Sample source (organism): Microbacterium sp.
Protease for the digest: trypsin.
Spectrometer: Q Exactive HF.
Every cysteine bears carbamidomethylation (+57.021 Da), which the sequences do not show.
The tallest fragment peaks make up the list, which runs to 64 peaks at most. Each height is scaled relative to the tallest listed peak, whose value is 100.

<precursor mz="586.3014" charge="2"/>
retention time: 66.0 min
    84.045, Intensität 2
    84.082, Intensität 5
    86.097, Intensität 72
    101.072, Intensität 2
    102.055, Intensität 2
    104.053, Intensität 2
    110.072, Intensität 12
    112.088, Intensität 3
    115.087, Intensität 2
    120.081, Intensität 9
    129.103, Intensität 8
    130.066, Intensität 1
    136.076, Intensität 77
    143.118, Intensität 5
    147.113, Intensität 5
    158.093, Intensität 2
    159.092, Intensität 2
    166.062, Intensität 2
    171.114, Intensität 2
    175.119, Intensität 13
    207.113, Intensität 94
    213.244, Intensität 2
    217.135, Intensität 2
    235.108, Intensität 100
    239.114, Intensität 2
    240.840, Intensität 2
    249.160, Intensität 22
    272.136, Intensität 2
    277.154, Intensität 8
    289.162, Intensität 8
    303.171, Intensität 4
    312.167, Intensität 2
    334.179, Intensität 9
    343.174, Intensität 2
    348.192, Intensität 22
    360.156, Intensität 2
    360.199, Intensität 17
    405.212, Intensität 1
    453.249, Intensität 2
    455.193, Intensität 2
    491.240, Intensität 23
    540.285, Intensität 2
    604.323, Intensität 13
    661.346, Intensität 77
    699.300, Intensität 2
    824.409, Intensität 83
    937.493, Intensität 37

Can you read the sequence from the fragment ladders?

Since the precursor at m/z 586.3014 has charge 2+, its neutral mass is 1170.588 Da.

y ions, from the C-terminus, starting at water plus a proton (19.018):
y1 175.119: +156.101 = R
y? 289.162: +114.043 = a mass that would fit N, or G + G
y? 360.199: +71.037 = A
y? 491.240: +131.041 = M
y? 604.323: +113.083 = L/I
y? 661.346: +57.023 = G
y? 824.409: +163.063 = Y
y? 937.493: +113.084 = L/I
From the end of the y ladder to the whole peptide (MH+): 234.10 = a gap that may be A + Y, or F + S, or H + P (this step gives no order)

b ladder, read from the N-terminal end, beginning with a proton (1.007):
b2 235.108: +234.101 = a gap that may be A + Y, or F + S, or H + P (this step gives no order)
b3 348.192: +113.084 = L/I

These singly charged ions give only part of the sequence: {234.101}LYGLMA{114.043}R. Leu and Ile weigh the same, so both are written L.

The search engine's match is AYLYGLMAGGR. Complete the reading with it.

234.101: AY, 234.100 by calculation
114.043: GG, 114.043 by calculation
The whole peptide comes to 1170.586 Da, against 1170.588 measured.

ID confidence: almost certain, 99%
Ion assignments:
b2 235.108
a2 207.113
y8 824.409
imm Y 136.076
y7 661.346
imm L/I 86.097
y9 937.493
y5 491.240
YL-CO internal 249.160
b3 348.192
y4 360.199
y1 175.119
y6 604.323
LYG internal 334.179
YL internal 277.154
y3 289.162
GL-CO internal 143.118
imm R-NH3 112.088
y3-NH3 272.136
GL internal 171.114
imm M 104.053
y1-NH3 158.093
y4-NH3 343.174